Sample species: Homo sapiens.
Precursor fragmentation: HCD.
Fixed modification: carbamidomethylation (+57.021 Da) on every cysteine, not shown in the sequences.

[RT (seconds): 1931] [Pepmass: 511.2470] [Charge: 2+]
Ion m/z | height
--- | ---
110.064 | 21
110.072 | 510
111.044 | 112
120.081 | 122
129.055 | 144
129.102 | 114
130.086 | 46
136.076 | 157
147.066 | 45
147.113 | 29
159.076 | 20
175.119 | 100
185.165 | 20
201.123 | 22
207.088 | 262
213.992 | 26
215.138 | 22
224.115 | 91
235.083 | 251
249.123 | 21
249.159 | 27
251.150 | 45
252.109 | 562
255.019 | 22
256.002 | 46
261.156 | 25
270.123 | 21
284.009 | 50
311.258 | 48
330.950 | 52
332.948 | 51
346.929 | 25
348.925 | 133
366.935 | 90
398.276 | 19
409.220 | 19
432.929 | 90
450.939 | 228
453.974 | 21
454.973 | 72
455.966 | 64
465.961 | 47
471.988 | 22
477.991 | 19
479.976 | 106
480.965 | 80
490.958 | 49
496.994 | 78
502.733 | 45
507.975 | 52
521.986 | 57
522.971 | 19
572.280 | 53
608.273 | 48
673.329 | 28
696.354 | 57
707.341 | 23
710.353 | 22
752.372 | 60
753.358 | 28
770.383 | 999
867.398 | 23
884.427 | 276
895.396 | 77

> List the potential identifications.
HNPTYFSR (prob. 99%)

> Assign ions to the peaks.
{"770.383": "y6", "252.109": "b2", "110.072": "imm(H)", "884.427": "y7", "235.083": "b2-NH3", "136.076": "imm(Y)", "120.081": "imm(F)", "175.119": "y1", "224.115": "a2", "752.372": "y6-H2O", "572.280": "y4", "502.733": "p-NH3++", "673.329": "y5", "753.358": "y6-NH3", "867.398": "y7-NH3", "409.220": "y3"}

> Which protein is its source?
5'-nucleotidase domain-containing protein 2 (NT5DC2, Q9H857), residues 453 to 460.

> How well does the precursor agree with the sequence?
The computed m/z is 511.2461; the error is therefore +1.7 ppm.